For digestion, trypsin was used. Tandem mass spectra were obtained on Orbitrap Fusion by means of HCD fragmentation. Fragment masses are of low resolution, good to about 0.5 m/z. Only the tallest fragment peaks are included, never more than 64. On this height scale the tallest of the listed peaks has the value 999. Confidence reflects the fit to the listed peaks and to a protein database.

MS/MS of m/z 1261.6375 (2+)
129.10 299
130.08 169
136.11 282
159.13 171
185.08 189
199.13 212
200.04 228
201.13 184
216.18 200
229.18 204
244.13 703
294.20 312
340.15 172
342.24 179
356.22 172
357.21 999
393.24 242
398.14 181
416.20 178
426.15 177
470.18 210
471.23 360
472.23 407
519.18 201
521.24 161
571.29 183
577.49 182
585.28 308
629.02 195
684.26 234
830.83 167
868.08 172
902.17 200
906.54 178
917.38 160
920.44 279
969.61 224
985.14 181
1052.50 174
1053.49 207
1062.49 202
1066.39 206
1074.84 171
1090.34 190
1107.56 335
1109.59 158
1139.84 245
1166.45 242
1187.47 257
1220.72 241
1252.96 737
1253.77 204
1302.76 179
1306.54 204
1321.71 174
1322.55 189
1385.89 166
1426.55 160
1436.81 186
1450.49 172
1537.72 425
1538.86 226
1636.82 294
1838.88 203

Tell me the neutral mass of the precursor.
2521.260 Da = 2 × (m/z − 1.00728).

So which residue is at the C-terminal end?
Lysine, K.

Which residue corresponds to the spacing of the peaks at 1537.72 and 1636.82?
The residue matching the gap of 99.10 is valine (V), residue mass 99.07.

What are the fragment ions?
b3+ = 357.21, p-H2O++ = 1252.96, b2+ = 244.13, y13+ = 1537.72, y9+ = 1107.56, y2+ = 294.20, b5+ = 585.28, y1-H2O+ = 129.10, y14+ = 1636.82, y16++ = 920.44, y3+ = 393.24, y10+ = 1220.72, b6+ = 684.26, y13+ isotope = 1538.86, y17++ = 969.61, b4+ = 470.18, y16+ = 1838.88, a2+ = 216.18, y7+ = 906.54, y11+ = 1321.71, b3-NH3+ = 340.15

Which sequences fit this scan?
1) NELLDVSDVSETINSIREDVFK (firm)

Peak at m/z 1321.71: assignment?
That peak, m/z 1321.71, is y11+: the last 11 residues (TINSIREDVFK), charge 1+.

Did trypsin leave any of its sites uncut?
1 in total, after R17.

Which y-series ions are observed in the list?
y2, y3, y7, y9, y10, y11, y13, y14, y16 and y17.